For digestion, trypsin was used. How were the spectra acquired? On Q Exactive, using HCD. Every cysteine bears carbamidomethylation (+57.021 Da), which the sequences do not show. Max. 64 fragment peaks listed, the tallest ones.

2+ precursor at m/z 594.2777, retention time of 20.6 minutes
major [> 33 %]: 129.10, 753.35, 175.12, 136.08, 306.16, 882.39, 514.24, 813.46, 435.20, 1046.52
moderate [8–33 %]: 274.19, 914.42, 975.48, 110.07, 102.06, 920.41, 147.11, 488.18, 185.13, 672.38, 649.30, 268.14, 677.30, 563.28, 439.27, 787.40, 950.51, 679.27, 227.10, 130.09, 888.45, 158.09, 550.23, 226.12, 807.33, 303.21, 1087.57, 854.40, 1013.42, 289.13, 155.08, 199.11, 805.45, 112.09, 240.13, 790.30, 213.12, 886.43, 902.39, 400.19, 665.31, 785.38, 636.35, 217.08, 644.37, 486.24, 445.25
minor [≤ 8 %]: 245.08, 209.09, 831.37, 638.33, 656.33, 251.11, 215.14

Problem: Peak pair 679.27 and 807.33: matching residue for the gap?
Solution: Observed difference: 128.06. Matching residue: glutamine (Q). Residue mass: 128.06.

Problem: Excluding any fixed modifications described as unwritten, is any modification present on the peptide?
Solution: Yes - cyclisation to pyroglutamate on the N-terminus.

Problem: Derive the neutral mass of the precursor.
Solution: Neutral mass: 1186.541 Da; formula: (m/z − 1.00728) × 2.

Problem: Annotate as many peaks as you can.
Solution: 175.12 is y1 +R, 306.16 is y2 +M, 435.20 is y3 +E, 550.23 is y4 +D, 679.27 is y5 +E, 807.33 is y6 +Q, 920.41 is y7 +L, 268.14 is b2 +(-17.03)-QR, 638.33 is b5 +LQE, 753.35 is b6 +D, 882.39 is b7 +E, 158.09 is y1-NH3, 289.13 is y2-NH3, 790.30 is y6-NH3, 902.39 is y7-H2O, 251.11 is b2-NH3, 854.40 is a7, 102.06 is immonium E, 112.09 is immonium R-NH3

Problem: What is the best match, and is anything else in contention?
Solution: (-17.03)-QRLQEDEMR
Confidence in the match: 0.99

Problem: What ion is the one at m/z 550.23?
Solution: At m/z 550.23: y4, corresponding to the last 4 residues (DEMR), charge 1+.